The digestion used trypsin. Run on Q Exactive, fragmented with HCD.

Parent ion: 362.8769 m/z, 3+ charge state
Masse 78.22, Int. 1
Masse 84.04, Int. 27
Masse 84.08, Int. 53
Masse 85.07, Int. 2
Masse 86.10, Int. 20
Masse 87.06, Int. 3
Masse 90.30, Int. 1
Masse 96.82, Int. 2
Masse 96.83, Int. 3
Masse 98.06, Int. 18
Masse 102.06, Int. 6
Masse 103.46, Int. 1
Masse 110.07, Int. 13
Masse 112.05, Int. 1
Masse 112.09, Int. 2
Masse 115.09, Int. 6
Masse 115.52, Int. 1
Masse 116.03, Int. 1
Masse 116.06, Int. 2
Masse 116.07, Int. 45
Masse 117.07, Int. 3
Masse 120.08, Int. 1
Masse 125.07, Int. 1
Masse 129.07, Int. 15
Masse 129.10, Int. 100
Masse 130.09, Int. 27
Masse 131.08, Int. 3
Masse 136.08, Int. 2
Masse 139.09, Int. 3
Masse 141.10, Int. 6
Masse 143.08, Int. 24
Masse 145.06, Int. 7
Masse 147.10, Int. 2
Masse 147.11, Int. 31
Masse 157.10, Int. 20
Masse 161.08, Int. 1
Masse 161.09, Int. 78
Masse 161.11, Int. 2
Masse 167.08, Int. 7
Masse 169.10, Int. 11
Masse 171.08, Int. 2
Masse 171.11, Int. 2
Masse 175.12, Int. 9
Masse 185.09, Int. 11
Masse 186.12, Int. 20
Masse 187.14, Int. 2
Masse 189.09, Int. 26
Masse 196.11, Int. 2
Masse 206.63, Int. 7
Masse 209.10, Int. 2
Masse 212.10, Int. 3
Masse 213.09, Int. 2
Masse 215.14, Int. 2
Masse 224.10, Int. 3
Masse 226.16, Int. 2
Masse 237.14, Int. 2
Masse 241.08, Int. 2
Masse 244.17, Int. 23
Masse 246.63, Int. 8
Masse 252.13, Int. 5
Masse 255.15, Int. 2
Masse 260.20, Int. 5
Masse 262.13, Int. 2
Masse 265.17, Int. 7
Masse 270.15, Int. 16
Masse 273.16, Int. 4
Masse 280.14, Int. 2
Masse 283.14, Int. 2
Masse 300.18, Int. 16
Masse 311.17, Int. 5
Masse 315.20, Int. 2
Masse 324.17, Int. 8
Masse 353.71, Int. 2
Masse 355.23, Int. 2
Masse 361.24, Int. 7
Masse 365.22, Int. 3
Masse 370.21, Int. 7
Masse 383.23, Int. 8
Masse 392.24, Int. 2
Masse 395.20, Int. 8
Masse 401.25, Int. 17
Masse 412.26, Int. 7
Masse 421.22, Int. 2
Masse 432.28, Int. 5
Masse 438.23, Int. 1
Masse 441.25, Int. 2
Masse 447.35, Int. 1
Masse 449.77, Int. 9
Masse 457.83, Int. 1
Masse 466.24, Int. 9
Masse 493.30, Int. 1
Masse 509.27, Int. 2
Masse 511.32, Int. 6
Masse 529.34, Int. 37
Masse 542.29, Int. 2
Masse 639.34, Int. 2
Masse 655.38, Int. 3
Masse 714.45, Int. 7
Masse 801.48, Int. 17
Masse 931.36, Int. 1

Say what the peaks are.
y1 at 147.11, y2 at 260.20, y3 at 361.24, y4 at 432.28, y5 at 529.34, y5++ at 265.17, y7 at 714.45, y8 at 801.48, y8++ at 401.25, y9++ at 449.77, y9+++ at 300.18, b2 at 189.09, y1-H2O at 129.10, y1-NH3 at 130.09, y5-H2O at 511.32, y8-H2O++ at 392.24, b2-H2O at 171.08, a2 at 161.09, int PAT-H2O at 252.13, int SGK-H2O at 255.15, int PAT at 270.15, int SGK at 273.16, int PSGK at 370.21, int PATL at 383.23, imm K-NH3 at 84.08, imm L/I at 86.10

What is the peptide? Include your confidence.
TSPSGKPATLK (confidence 99%)